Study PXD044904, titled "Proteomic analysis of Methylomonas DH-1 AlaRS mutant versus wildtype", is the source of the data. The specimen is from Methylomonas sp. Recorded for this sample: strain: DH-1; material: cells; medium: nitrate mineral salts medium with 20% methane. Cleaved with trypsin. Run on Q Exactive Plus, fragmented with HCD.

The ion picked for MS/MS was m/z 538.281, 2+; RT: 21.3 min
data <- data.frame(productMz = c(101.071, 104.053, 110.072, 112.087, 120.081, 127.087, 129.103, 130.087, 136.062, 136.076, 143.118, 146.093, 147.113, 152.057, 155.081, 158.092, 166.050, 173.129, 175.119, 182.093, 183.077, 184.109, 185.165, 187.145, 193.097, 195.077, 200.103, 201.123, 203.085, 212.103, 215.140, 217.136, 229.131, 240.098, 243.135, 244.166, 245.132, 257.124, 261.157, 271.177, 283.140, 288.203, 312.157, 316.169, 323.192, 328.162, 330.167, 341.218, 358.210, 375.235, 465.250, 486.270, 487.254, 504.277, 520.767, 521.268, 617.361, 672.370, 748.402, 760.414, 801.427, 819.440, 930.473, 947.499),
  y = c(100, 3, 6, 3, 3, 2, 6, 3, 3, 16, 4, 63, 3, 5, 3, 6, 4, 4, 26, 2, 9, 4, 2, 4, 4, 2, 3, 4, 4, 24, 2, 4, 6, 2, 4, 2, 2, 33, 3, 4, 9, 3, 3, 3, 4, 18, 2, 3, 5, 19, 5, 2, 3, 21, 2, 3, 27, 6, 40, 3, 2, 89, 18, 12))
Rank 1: [+57.0215]-AQAMIESLR, probability 0.90
Formula: C44H78N14O15S
Calculated mass: 1074.5492 Da
Explained intensity: 70%
From protein: peptidylprolyl isomerase (A1356_08825, A0A291IN19)
Position in protein: 257-265
Precursor neutral mass: 1074.547 Da
Order not fixed by the main ion series: none
Peak labels: a1 (101.071) | immonium M (104.053) | immonium R-NH3 (112.087) | y1-NH3 (158.092) | internal SL-CO (173.129) | y1 (175.119) | internal QA (200.103) | internal SL (201.123) | internal AM (203.085) | internal IE-CO (215.140) | internal MI-CO (217.136) | a2 (229.131) | b2-NH3 (240.098) | internal IE (243.135) | internal MI (245.132) | b2 (257.124) | y2-NH3 (271.177) | y2 (288.203) | internal IES-H2O (312.157) | internal AMI (316.169) | b3 (328.162) | internal IES (330.167) | y3-NH3 (358.210) | y3 (375.235) | y8-H2O 2+ (465.250) | y4-H2O (486.270) | y4-NH3 (487.254) | y4 (504.277) | y5 (617.361) | y6 (748.402) | y7-H2O (801.427) | y7 (819.440) | y8-NH3 (930.473) | y8 (947.499)